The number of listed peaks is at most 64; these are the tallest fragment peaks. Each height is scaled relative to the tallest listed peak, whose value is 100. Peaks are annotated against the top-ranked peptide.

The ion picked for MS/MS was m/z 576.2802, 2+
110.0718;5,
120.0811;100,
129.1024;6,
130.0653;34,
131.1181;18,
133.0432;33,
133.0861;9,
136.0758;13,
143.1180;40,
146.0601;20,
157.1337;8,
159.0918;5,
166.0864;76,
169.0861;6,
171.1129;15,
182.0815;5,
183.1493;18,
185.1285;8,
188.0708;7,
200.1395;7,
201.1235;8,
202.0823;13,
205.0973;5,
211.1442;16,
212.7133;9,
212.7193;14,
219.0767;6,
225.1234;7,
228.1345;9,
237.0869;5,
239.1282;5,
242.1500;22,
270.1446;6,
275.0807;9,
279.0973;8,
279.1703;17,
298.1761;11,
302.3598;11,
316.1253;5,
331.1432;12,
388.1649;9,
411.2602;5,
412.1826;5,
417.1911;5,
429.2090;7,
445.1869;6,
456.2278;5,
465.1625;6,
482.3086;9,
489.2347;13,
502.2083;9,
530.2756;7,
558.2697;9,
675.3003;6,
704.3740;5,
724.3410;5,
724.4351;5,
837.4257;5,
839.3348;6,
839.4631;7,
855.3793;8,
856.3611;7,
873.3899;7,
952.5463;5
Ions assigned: 166.09 (y1), 279.17 (y2), 171.11 (b2), 331.14 (b3), 388.16 (b4), 445.19 (b5), 558.27 (b6), 873.39 (b9), 855.38 (b9-H2O), 856.36 (b9-NH3), 143.12 (a2), 417.19 (a5), 530.28 (a6), 228.13 (int. GGL), 275.08 (int. C[Carbamidomethyl]GG), 316.13 (int. NSN), 429.21 (int. LNSN), 120.08 (imm. F), 133.04 (imm. C(cam))
Candidate sequences:
1. GLC[Carbamidomethyl]GGLNSNLF - 0.99
Mods: carbamidomethylation on C3; Calculated monoisotopic mass: 1150.5441 Da; Mass error: +1.5 ppm; Intensity explained: 48%; Protein's organism: Legionella pneumophila; Precursor neutral mass: 1150.546 Da; Specificity: one end was not made by the enzyme; Order taken from the database: G1-L2, N7-N9

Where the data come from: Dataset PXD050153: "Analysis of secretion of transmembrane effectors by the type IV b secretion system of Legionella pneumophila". The sample material stems from Legionella pneumophila. The proteins were cleaved with trypsin. Setup: Q Exactive, HCD.